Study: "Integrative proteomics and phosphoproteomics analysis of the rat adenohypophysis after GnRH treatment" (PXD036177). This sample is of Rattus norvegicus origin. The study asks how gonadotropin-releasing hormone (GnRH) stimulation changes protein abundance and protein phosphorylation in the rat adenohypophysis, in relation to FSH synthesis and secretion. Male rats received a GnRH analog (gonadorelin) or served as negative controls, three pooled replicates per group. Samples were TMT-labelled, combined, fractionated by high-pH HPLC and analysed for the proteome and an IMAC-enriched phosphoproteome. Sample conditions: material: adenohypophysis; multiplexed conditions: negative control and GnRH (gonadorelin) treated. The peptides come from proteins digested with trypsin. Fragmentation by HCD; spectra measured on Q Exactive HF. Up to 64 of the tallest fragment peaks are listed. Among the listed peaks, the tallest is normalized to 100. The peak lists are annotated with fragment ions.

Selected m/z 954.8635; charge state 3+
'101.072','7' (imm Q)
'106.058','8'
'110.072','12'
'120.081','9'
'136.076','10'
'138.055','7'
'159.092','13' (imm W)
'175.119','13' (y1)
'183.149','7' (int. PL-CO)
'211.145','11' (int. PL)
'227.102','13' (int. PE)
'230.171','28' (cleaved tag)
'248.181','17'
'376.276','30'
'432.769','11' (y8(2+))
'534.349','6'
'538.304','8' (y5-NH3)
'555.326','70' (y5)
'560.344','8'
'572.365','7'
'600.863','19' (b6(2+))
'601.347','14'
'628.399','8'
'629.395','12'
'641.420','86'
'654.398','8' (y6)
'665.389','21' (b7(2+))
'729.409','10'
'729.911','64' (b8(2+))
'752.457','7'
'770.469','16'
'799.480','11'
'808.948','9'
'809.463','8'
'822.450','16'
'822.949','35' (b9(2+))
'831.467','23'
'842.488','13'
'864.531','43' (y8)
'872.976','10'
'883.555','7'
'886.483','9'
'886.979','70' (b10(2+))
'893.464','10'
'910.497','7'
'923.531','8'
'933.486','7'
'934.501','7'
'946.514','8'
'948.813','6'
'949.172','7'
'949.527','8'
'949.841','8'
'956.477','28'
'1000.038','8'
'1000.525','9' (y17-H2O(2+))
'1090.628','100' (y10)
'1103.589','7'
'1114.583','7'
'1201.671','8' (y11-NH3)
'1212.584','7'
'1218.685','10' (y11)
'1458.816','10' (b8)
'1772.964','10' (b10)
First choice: [TMT6plex]-EK[TMT6plex]EELIEEWQPEPLVPPVSR 90%
Share of listed intensity explained: 54% | Bonds covered: 9 of 19 | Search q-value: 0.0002 | Observed mass: 2861.569 Da | Order not fixed by the main ion series: E1-I6, P11-E12, P13-L14, P16-S19